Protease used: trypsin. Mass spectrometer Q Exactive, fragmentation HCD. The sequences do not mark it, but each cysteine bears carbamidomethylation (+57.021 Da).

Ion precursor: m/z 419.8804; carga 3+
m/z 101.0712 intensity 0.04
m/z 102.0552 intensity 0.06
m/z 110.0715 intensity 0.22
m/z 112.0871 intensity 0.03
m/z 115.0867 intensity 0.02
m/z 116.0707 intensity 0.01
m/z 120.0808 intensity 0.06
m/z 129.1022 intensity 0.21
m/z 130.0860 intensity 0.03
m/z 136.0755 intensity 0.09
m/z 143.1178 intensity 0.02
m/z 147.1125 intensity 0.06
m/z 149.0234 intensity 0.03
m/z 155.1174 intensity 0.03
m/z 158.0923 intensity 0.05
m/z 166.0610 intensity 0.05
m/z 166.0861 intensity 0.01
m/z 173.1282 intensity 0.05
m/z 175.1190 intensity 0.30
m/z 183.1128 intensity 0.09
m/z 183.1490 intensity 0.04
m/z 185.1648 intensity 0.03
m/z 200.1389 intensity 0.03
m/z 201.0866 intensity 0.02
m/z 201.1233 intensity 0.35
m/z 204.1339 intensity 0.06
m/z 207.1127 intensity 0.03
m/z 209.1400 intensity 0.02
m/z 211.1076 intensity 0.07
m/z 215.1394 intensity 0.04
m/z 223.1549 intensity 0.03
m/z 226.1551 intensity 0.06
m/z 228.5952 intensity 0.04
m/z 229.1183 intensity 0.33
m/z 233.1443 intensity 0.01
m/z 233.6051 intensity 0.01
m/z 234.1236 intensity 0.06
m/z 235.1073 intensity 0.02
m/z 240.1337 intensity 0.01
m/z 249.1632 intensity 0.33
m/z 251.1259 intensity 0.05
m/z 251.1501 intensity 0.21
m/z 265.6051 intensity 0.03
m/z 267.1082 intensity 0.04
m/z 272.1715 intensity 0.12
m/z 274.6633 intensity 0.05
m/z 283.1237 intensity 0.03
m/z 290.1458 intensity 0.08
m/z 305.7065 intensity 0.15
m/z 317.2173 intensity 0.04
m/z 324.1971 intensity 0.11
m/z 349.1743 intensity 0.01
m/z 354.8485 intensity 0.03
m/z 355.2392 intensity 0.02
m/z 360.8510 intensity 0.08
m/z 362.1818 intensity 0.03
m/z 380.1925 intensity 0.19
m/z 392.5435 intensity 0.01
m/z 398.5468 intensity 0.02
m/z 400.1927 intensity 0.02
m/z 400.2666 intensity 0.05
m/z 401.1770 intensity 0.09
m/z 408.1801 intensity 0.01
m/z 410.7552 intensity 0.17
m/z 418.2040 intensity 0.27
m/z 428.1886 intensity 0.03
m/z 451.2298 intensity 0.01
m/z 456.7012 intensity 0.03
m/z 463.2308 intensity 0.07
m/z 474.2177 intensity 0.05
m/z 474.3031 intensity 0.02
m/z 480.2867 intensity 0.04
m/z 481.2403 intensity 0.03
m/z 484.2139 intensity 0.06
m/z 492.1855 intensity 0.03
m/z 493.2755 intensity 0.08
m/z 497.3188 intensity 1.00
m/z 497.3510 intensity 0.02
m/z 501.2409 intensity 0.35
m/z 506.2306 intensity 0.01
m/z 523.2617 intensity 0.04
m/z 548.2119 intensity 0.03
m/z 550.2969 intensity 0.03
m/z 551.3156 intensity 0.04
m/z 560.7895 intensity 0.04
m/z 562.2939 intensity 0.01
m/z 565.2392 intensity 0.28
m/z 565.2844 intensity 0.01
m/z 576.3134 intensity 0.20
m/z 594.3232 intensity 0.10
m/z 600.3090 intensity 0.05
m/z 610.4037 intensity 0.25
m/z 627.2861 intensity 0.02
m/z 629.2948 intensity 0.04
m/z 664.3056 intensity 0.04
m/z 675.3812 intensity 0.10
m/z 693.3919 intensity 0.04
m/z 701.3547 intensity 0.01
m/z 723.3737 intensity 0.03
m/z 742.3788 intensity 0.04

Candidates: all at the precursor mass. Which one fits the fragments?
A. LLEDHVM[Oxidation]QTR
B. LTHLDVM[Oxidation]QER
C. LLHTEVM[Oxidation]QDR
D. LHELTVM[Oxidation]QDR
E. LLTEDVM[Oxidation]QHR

D fits best. The counts of b and y ions that match are 1 for A, 3 for B, 9 for C, 11 for D and 1 for E.

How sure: near certain, 99%
Matched peaks: 101.07 -> Q immonium | 102.06 -> E immonium | 110.07 -> H immonium | 112.09 -> R-NH3 immonium | 158.09 -> y1-NH3 | 175.12 -> y1 | 223.15 -> a2 | 251.13 -> y4-CH4SO++ | 251.15 -> b2 | 283.12 -> y4++ | 290.15 -> y2 | 362.18 -> b3-H2O | 380.19 -> b3 | 398.55 -> precursor-CH4SO+++ | 400.19 -> y3-H2O | 401.18 -> y3-NH3 | 418.20 -> y3 | 481.24 -> internal-HELT | 493.28 -> b4 | 501.24 -> y4-CH4SO | 548.21 -> y4-NH3 | 565.24 -> y4 | 576.31 -> b5-H2O | 594.32 -> b5 | 600.31 -> y5-CH4SO | 664.31 -> y5 | 675.38 -> b6-H2O | 693.39 -> b6 | 701.35 -> y6-CH4SO